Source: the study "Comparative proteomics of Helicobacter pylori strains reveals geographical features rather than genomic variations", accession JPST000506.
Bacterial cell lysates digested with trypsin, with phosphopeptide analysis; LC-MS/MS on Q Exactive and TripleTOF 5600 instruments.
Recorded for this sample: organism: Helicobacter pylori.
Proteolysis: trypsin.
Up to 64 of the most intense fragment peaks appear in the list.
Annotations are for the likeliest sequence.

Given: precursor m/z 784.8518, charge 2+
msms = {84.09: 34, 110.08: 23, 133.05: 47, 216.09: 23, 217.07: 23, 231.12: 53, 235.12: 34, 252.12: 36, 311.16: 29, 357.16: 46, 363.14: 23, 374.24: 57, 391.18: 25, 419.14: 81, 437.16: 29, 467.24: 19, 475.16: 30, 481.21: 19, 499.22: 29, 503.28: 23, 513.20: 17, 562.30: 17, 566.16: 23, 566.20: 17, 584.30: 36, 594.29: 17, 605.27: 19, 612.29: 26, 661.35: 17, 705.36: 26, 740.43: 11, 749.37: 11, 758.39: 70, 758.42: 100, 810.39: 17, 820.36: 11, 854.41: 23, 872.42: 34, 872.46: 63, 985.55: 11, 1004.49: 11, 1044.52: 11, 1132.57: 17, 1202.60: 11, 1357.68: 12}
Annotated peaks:
* 374.24 = y4
* 503.28 = y5 +E
* 661.35 = y7 +GT
* 758.42 = y8 +P
* 872.46 = y9 +N
* 985.55 = y10 +I
* 1132.57 = y11 +M[+15.9949]
* 437.16 = b3 +EFC[+57.0215]
* 419.14 = b3-H2O
* 499.22 = int PGTEGG
ID: EFC[+57.0215]M[+15.9949]INPGTEGGIK (prob. 90%)
Modifications: carbamidomethylation on C3 and oxidation on M4; Chemical formula: C66H105N17O23S2; Calculated mass: 1567.7011 Da; Precursor error: -7.7 ppm; Intensity explained: 33%; Taxon: Helicobacter pylori; Order taken from the database: E1-C3, G8-T9, G11-K14